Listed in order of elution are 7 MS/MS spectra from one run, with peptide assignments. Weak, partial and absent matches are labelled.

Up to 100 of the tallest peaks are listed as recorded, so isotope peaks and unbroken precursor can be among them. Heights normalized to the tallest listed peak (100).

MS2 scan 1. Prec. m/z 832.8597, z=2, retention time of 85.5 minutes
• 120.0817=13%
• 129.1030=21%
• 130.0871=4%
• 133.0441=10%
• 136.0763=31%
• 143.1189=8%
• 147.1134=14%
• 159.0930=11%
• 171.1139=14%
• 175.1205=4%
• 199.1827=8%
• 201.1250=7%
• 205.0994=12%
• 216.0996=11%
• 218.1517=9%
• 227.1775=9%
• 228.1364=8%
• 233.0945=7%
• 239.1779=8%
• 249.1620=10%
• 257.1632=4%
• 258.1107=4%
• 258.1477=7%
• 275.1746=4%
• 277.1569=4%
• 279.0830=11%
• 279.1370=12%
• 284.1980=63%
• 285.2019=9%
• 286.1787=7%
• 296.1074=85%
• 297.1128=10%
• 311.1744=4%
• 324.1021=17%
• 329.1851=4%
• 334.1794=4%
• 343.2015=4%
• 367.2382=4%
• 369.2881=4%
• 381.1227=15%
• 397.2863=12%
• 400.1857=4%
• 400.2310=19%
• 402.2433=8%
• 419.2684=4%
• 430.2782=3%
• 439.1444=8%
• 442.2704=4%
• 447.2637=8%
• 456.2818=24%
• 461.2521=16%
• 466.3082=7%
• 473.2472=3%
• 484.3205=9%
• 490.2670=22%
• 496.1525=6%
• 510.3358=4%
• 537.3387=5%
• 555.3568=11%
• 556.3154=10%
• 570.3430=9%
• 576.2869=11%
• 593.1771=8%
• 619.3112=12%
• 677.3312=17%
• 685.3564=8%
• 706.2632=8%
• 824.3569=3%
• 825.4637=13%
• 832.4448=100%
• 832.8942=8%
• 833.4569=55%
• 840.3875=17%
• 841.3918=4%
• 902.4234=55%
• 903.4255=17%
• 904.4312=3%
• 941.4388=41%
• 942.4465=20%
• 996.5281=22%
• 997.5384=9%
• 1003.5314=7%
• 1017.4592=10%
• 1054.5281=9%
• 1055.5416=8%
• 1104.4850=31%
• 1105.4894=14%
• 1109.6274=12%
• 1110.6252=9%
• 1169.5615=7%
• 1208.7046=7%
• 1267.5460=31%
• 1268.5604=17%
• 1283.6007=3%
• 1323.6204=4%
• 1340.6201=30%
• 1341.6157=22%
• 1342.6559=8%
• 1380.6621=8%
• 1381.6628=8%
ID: C(cam)YGDNITYTDWQK picked at isotope +1 (99%)
Chemical formula: C73H102N18O25S; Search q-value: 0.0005
Ion assignments: 296.11 is a2, 941.44 is y7, 136.08 is immonium Y, 1340.62 is y11, 1341.62 is y11+i, 129.10 is y1-H2O, 942.45 is y7+i, 324.10 is b2, 840.39 is y6, 677.33 is y5, 461.25 is y3, 381.12 is b3, 147.11 is y1, 159.09 is immonium W, 576.29 is y4, 133.04 is a1, 297.11 is a2+i, 1054.53 is y8, 706.26 is b6-NH3, 593.18 is b5-NH3, 258.15 is y2-NH3, 496.15 is b4, 275.17 is y2, 329.19 is int. NIT, 130.09 is y1-NH3, 257.16 is y2-H2O, 841.39 is y6+i, 311.17 is int. NIT-H2O, 400.19 is int. GDNI, 1283.60 is y10

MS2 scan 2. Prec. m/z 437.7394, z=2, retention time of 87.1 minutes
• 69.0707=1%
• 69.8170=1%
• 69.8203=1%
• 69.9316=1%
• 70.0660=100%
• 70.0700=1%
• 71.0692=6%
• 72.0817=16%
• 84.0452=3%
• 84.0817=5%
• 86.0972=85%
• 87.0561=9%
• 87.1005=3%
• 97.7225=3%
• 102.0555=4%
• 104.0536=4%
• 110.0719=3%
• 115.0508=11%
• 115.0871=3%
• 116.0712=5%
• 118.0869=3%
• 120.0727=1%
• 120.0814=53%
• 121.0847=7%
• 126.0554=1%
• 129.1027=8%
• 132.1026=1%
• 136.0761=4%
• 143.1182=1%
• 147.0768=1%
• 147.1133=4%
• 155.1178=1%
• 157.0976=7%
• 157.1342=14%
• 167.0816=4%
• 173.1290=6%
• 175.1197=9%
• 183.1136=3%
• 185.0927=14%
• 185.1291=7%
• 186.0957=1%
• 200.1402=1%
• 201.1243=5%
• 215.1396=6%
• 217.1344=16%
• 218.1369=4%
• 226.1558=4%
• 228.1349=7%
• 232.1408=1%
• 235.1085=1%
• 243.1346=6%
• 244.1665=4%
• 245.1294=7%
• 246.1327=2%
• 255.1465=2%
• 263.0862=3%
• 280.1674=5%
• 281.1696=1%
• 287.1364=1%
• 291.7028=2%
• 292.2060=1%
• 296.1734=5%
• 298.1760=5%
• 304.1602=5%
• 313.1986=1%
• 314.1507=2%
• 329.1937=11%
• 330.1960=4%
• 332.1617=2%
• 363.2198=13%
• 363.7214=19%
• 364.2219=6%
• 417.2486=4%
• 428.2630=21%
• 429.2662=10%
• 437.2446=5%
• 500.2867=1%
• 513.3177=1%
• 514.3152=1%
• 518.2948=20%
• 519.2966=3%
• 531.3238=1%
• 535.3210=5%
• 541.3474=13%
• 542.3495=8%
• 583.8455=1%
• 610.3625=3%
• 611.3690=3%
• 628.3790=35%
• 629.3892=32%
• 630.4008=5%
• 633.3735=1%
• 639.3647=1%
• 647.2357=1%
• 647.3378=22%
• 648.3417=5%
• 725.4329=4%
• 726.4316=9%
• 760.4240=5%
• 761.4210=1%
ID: (carb)-ALETIER (90%)
Chemical formula: C36H63N11O14; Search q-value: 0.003
Ion assignments: 86.10 is immonium L/I, 647.34 is y5, 518.29 is y4, 115.05 is b1, 175.12 is y1, 87.06 is a1, 228.13 is b2, 648.34 is y5+i, 760.42 is y6, 304.16 is y2, 417.25 is y3, 102.06 is immonium E, 84.05 is immonium E-H2O, 87.10 is immonium L/I+i, 519.30 is y4+i, 200.14 is a2, 500.29 is y4-H2O, 761.42 is y6+i, 287.14 is y2-NH3

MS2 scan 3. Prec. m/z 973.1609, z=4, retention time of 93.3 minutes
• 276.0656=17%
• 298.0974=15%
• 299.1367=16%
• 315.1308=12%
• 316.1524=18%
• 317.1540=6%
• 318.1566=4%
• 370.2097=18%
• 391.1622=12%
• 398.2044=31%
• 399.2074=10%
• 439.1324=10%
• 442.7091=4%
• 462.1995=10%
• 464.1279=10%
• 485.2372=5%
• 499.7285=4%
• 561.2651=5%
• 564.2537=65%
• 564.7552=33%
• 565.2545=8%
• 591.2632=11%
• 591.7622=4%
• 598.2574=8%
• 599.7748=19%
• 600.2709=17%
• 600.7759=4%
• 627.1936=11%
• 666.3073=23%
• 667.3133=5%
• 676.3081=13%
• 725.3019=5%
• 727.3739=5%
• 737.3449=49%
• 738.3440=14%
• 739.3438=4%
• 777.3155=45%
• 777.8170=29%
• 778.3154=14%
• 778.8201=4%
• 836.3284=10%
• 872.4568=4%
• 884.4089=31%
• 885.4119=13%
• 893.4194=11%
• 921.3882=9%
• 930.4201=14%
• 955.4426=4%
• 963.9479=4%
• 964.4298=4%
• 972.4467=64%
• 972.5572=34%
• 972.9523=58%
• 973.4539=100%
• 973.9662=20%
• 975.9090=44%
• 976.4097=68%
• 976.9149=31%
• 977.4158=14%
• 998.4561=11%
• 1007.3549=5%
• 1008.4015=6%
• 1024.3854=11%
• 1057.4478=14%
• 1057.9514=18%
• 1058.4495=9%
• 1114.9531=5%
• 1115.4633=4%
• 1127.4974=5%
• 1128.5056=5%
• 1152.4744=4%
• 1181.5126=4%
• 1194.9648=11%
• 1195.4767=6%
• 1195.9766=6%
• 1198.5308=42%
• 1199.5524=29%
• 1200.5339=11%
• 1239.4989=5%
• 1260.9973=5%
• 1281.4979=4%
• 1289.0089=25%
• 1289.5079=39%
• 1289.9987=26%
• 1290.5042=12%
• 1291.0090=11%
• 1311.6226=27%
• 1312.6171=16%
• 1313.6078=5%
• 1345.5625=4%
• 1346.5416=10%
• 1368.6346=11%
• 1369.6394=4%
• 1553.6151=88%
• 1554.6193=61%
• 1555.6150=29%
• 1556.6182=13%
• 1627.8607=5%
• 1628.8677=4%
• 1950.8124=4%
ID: HC(cam)PTGLAFNEAIGMC(cam)DYPSNVPGC(cam)SGSSGSGFC(cam)HEK picked at isotope +2 (99%)
Chemical formula: C161H239N47O56S5; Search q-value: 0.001
Ion assignments: 1553.62 is y15, 976.41 is y19(2+)+i, 564.25 is b10(2+), 1554.62 is y15+i, 737.34 is b7, 777.32 is y15(2+), 975.91 is y19(2+), 1198.53 is b11, 1289.51 is y24(2+)+i, 564.76 is b10(2+)+i, 398.20 is int. PSNV, 884.41 is b8, 976.91 is y19(2+)+2i, 777.82 is y15(2+)+i, 1555.62 is y15+2i, 1311.62 is b12, 1290.00 is y24(2+)+2i, 1289.01 is y24(2+), 666.31 is b6, 599.77 is b11(2+), 1057.95 is y20(2+)+i, 600.27 is b11(2+)+i, 276.07 is int. C(cam)D, 299.14 is int. PSN, 1312.62 is b12+i, 298.10 is b2, 1057.45 is y20(2+), 977.42 is y19(2+)+3i, 738.34 is b7+i, 778.32 is y15(2+)+2i, 676.31 is b13-NH3(2+), 885.41 is b8+i, 1556.62 is y15+3i, 1290.50 is y24(2+)+3i, 391.16 is int. FNE, 315.13 is int. NEA, 1194.96 is y22(2+), 998.46 is b9, 1368.63 is b13, 591.26 is b11-NH3(2+), 464.13 is int. GMC(cam)D, 462.20 is int. AFNE, 439.13 is int. C(cam)DY, 399.21 is int. PSNV+i, 921.39 is y8, 1058.45 is y20(2+)+2i, 565.25 is b10(2+)+2i, 1195.48 is y22(2+)+i, 1195.98 is y22(2+)+2i, 1128.51 is b10+i, 1127.50 is b10, 1114.95 is y21(2+), 1239.50 is y12, 667.31 is b6+i, 1115.46 is y21(2+)+i, 1181.51 is b11-NH3, 600.78 is b11(2+)+2i, 1152.47 is y11, 778.82 is y15(2+)+3i, 442.71 is b8(2+), 591.76 is b11-NH3(2+)+i, 1950.81 is y19, 1345.56 is y25(2+), 499.73 is b9(2+), 739.34 is b7+2i, 1369.64 is b13+i

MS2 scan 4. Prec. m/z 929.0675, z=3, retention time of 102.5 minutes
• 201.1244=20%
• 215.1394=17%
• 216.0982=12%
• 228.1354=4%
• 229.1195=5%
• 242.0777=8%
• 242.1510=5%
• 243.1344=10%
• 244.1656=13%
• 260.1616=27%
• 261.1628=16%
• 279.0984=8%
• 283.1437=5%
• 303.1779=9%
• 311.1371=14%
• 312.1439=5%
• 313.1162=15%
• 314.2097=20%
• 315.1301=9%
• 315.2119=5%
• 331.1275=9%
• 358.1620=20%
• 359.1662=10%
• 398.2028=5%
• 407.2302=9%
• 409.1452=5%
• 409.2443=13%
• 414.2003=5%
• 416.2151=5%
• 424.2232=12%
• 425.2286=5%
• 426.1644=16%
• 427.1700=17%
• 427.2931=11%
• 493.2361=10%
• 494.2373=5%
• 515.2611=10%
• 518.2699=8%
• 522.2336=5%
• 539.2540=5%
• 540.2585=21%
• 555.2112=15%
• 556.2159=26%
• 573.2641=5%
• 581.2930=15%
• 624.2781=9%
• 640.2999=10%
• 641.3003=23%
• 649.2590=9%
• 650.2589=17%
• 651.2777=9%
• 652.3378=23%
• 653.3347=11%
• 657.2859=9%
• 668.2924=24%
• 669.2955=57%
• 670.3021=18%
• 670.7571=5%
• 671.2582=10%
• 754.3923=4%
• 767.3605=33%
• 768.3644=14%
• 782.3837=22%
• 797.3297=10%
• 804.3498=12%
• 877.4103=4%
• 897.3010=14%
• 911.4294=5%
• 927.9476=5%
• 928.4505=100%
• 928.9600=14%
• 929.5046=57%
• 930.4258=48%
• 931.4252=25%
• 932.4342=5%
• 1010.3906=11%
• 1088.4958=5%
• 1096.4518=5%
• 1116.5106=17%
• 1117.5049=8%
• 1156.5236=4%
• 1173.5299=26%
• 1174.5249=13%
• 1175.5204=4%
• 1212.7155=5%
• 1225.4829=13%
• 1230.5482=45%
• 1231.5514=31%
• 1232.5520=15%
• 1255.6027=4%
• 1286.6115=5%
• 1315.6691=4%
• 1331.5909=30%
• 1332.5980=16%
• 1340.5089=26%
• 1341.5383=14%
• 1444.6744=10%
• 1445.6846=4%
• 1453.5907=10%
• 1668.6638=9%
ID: GDSALGDHGDNGEDLTGGWYDAGDYVK picked at isotope +1 (99%)
Chemical formula: C118H166N32O47; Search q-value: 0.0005
Ion assignments: 1230.55 is y11, 767.36 is y7, 1231.55 is y11+i, 1331.59 is y12, 1173.53 is y10, 1340.51 is b14, 652.34 is y6, 358.16 is int. EDL, 1116.51 is y9, 1332.60 is y12+i, 313.12 is b4-H2O, 581.29 is y5, 1232.55 is y11+2i, 768.36 is y7+i, 409.24 is y3, 1174.52 is y10+i, 1225.48 is b13, 216.10 is int. TGG, 797.33 is b17-H2O(2+), 671.26 is b14(2+)+i, 359.17 is int. EDL+i, 1444.67 is y13, 1453.59 is b15, 331.13 is b4, 657.29 is y12-H2O(2+), 1668.66 is b18, 242.08 is b3-H2O, 1117.50 is y9+i, 670.76 is b14(2+), 1096.45 is b12, 242.15 is int. ALG, 1175.52 is y10+2i, 1445.68 is y13+i

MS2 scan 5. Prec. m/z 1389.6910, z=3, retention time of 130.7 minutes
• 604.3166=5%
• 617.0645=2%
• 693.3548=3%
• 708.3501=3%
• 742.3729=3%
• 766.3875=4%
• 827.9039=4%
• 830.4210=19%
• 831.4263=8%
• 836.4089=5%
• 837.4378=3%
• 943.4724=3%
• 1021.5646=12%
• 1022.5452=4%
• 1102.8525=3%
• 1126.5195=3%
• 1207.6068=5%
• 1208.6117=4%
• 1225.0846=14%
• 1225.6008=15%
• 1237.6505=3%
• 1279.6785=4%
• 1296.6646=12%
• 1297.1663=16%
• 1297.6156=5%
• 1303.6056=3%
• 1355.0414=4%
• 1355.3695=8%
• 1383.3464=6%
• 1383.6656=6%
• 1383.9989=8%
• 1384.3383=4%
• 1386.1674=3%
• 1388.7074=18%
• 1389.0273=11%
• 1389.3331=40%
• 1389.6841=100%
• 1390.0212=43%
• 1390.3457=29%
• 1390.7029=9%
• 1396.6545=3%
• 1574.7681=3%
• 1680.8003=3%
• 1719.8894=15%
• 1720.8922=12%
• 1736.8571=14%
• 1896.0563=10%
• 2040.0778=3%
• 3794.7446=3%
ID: RHETLEAAIADYAETVNELGETANGLVESNHPESEQIK picked at isotope +2 (50%); else RHETLEAAIADYAETVNELGETAN(deam)GLVESNHPESEQIK picked at isotope +1 (5%)
The 1 Da shift has two readings: isotope or deamidation.
Ion assignments, taking the likeliest candidate: 830.42 is y7, 1021.56 is b9, 831.43 is y7+i, 1383.35 is parent-NH3(3+), 1297.62 is y11, 604.32 is b11(2+), 1207.61 is b11, 836.41 is b15(2+), 766.39 is b6, 1208.61 is b11+i, 827.90 is b15-NH3(2+), 1396.65 is y12, 1680.80 is y15, 837.44 is b7

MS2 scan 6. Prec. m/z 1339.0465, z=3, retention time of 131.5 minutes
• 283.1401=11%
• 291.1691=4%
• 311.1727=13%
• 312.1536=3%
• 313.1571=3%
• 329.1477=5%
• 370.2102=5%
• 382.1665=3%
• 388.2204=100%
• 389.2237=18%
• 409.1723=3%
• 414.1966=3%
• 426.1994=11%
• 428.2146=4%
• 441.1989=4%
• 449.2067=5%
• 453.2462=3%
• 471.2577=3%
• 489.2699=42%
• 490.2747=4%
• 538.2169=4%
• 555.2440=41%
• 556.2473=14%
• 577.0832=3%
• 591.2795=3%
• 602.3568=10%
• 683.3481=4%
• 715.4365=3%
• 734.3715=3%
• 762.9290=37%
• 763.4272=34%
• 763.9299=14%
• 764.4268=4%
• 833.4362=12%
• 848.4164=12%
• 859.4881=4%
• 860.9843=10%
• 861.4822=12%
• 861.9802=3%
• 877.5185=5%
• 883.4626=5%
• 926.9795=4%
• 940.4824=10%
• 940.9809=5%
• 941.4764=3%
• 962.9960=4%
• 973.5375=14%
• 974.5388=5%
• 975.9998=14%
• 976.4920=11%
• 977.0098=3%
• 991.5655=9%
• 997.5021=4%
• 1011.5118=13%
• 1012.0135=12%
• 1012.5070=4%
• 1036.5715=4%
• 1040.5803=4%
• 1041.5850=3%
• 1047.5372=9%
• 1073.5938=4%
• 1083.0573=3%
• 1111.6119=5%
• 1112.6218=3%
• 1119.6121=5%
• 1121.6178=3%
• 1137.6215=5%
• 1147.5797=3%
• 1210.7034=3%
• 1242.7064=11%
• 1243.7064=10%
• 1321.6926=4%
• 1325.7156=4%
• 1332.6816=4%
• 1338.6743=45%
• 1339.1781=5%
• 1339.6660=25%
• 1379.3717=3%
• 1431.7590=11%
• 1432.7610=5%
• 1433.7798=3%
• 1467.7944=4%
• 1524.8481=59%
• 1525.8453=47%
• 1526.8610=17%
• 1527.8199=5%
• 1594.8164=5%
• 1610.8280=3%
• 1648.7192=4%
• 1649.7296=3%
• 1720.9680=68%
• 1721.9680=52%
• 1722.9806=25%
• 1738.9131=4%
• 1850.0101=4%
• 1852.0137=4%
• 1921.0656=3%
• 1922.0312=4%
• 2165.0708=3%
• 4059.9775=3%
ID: NPVDEPPVNKELVYAVDAAAAEPVPGQGLVNGSLLTPSGK picked at isotope +2 (99%)
Chemical formula: C178H286N46O59; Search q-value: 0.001
Ion assignments: 388.22 is y4, 1720.97 is y18, 1524.85 is y16, 1721.97 is y18+i, 1525.85 is y16+i, 489.27 is y5, 555.24 is b5, 762.93 is y16(2+), 763.43 is y16(2+)+i, 1722.98 is y18+2i, 389.22 is y4+i, 1526.86 is y16+2i, 973.54 is y10, 763.93 is y16(2+)+2i, 556.25 is b5+i, 976.00 is b18(2+), 1011.51 is b19(2+), 311.17 is b3, 1012.01 is b19(2+)+i, 833.44 is b15(2+), 848.42 is b8, 861.48 is y18(2+)+i, 283.14 is int. PGQ, 1431.76 is b13, 426.20 is b4, 1242.71 is y13, 860.98 is y18(2+), 602.36 is y6, 1243.71 is y13+i, 940.48 is b17(2+), 940.98 is b17(2+)+i, 449.21 is int. YAVD, 1432.76 is b13+i, 974.54 is y10+i, 329.15 is int. DAAA, 370.21 is y4-H2O, 1594.82 is b14, 1850.01 is y19, 441.20 is int. PVDE, 859.49 is y9, 291.17 is y3, 538.22 is b5-NH3, 490.27 is y5+i, 1332.68 is b12, 764.43 is y16(2+)+3i, 1012.51 is b19(2+)+2i, 471.26 is y5-H2O, 453.25 is int. PGQGL, 715.44 is y7, 941.48 is b17(2+)+2i, 1921.07 is y20, 861.98 is y18(2+)+2i, 409.17 is b4-NH3

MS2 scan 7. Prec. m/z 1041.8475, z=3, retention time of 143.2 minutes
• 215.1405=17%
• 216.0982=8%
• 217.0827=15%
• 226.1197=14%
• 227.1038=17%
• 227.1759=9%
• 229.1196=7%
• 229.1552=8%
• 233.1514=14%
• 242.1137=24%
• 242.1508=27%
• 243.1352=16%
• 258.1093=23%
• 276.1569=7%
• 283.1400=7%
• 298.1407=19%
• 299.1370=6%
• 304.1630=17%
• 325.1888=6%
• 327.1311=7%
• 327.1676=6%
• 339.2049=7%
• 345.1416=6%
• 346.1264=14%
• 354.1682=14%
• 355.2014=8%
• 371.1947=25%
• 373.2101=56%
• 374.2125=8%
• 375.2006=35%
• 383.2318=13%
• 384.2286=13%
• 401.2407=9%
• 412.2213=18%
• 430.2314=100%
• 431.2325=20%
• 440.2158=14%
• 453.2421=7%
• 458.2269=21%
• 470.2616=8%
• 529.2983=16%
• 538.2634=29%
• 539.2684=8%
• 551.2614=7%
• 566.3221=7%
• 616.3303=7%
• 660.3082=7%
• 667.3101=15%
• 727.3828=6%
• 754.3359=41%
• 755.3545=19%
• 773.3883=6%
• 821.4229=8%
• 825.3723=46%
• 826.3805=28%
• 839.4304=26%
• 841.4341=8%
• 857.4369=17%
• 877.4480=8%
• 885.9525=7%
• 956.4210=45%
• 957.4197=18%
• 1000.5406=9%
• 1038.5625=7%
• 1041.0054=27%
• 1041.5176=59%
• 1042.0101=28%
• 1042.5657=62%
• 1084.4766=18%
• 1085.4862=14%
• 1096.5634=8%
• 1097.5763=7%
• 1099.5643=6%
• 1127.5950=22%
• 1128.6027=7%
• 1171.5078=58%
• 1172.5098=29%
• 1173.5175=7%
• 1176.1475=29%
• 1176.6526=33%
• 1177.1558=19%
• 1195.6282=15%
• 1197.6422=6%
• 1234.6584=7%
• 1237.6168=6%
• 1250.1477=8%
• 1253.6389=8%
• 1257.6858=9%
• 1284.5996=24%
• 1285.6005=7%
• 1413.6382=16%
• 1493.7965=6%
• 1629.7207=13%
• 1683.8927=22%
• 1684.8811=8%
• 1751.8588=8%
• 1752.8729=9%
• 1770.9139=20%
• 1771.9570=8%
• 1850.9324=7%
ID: EGALSPNAVGSIVGLQSEEISQMASEYAER picked at isotope +1 (99%)
Chemical formula: C131H212N36O50S; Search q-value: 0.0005
Ion assignments: 430.23 is a5, 1171.51 is y10, 825.37 is y7, 956.42 is y8, 754.34 is y6, 375.20 is y3, 1172.51 is y10+i, 538.26 is y4, 826.38 is y7+i, 242.15 is int. GAL, 839.43 is b9, 371.19 is b4, 1284.60 is y11, 258.11 is b3, 458.23 is b5, 431.23 is a5+i, 957.42 is y8+i, 412.22 is int. LSPN, 1084.48 is y9, 304.16 is y2, 1413.64 is y12, 667.31 is y5, 1195.63 is b13, 1085.49 is y9+i, 346.13 is int. SEE, 440.22 is b5-H2O, 1629.72 is y14, 539.27 is y4+i, 821.42 is b9-H2O, 1096.56 is b12, 1285.60 is y11+i, 1097.58 is b12+i, 327.13 is int. QSE-H2O, 1234.66 is b14-H2O, 1173.52 is y10+2i, 283.14 is int. PNA, 299.14 is int. SPN, 1493.80 is b16, 345.14 is int. QSE

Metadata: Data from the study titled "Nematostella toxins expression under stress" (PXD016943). Sample species: Nematostella vectensis. Sample details: material: whole polyps (3 females pooled); strain: North Carolina population; treatment: control (20 °C, normal conditions). Digestion enzyme: trypsin. The spectra come from Q Exactive, and fragmentation was by HCD.